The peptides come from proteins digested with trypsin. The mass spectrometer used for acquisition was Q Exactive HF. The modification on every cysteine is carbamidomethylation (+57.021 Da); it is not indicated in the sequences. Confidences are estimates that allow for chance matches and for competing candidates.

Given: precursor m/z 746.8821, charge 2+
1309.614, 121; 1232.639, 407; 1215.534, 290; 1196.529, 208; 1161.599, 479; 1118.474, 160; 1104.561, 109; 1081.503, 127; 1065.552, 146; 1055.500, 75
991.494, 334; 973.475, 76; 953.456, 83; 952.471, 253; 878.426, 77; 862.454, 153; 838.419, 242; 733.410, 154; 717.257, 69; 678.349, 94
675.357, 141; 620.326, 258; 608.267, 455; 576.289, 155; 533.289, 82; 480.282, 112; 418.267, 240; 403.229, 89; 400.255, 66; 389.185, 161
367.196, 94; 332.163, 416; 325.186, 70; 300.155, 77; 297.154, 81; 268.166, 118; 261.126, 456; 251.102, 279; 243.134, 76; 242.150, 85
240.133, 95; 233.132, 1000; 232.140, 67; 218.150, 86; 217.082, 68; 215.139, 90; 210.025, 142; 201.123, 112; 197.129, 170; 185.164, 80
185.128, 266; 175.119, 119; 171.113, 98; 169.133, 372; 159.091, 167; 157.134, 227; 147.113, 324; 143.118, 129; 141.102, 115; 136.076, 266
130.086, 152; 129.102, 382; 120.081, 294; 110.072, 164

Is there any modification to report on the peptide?
Yes, it carries oxidation on M1.

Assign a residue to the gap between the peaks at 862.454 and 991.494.
Observed 129.040, residue mass 129.043, matched to glutamate (E).

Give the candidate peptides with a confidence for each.
- M[+15.9949]IAGLEEISDGTLK: 0.99

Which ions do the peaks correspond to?
y1-H2O 129.102, y1-NH3 130.086, GL-CO internal 143.118, y1 147.113, IA-CO internal 157.134, GL internal 171.113, IA internal 185.128, b2-CH4SO 197.129, IS internal 201.123, TL internal 215.139, a2 233.132, IAG internal 242.150, LE internal 243.134, b2 261.126, b3-CH4SO 268.166, GLE internal 300.155, b4-CH4SO 325.186, b3 332.163, b4 389.185, y4-H2O 400.255, y4 418.267, y5 533.289, y6 620.326, y7 733.410, y8 862.454, y9-H2O 973.475, y9 991.494, y11 1161.599, y12 1232.639